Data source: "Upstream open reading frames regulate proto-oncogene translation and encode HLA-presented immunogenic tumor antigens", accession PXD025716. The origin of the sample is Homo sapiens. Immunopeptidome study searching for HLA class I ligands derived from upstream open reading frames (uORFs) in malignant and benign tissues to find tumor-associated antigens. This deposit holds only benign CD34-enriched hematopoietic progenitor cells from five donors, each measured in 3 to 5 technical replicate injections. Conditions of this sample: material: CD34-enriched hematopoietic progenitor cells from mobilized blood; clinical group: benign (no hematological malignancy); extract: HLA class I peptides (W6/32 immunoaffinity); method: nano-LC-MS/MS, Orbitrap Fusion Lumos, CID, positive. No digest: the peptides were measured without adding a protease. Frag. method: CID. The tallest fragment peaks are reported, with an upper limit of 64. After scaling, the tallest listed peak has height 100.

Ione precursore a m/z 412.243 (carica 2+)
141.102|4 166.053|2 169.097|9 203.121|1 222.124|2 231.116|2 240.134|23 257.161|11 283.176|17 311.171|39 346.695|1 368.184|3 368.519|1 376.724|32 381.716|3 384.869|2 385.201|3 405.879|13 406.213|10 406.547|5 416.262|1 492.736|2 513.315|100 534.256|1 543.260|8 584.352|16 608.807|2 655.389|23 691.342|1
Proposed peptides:
- APAAPGRAL: 0.50
- APAAPGARL: 0.40
The evidence is split between these peptides.
Precursor neutral mass: 822.471 Da
Interpreted peaks (best match):
a2	141.102
b2	169.097
b3-H2O	222.124
b3	240.134
y5^2+	257.161
a4	283.176
b4	311.171
b8^2+	346.695
y8^2+	376.724
y4	416.262
y5	513.315
y6	584.352
y7	655.389